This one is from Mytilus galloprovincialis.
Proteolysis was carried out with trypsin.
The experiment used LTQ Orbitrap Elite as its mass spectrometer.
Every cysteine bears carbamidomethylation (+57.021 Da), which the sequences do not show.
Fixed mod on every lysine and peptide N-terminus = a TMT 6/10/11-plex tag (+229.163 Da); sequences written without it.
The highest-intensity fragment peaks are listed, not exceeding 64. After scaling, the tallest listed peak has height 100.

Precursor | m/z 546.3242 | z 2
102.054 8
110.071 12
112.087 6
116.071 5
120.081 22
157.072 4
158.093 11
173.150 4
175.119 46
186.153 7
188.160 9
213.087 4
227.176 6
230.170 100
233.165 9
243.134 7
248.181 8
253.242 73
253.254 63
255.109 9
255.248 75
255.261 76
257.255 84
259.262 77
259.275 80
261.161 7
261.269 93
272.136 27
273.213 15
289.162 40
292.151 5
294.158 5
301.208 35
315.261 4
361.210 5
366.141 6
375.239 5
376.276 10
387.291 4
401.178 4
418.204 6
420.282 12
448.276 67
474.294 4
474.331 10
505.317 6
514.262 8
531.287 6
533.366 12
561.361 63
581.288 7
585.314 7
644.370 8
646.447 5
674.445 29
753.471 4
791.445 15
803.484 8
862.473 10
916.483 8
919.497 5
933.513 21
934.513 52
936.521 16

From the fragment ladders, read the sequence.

With a charge of 2+, the precursor at m/z 546.3242 amounts to 1090.634 Da as a neutral molecule.

Beginning at water plus a proton (19.018), read the y ions from the C-terminus:
y1 175.119: +156.101 = R
y2 289.162: +114.043 = N
y3 418.204: +129.042 = E
y4 531.287: +113.083 = L/I
y5 644.370: +113.083 = L/I
y6 791.445: +147.075 = F
From the final y ion to the whole peptide (MH+): 300.20 = A with the terminal +229.16

Reading the b ions from the N-terminus, with a proton (1.007) as the start:
b1 301.208: +300.201 = A with the terminal +229.16
b2 448.276: +147.068 = F
b3 561.361: +113.085 = L/I
b4 674.445: +113.084 = L/I
b5 803.484: +129.039 = E
MH+ less water exceeds the last b ion by 270.15, corresponding to a gap consistent with N + R

The matching sequence is AFILENR, which has a calculated mass of 1090.634 Da. Caveat: nothing in these steps tells L from I.

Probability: 99%
Fragment matches:
| m/z | ion |
|---|---|
| 102.054 | immonium E |
| 112.087 | immonium R-17 |
| 120.081 | immonium F |
| 158.093 | y1-17 |
| 175.119 | y1 |
| 230.170 | whole tag |
| 272.136 | y2-17 |
| 273.213 | a1 |
| 289.162 | y2 |
| 301.208 | b1 |
| 401.178 | y3-17 |
| 418.204 | y3 |
| 420.282 | a2 |
| 448.276 | b2 |
| 514.262 | y4-17 |
| 531.287 | y4 |
| 533.366 | a3 |
| 561.361 | b3 |
| 644.370 | y5 |
| 646.447 | a4 |
| 674.445 | b4 |
| 791.445 | y6 |
| 803.484 | b5 |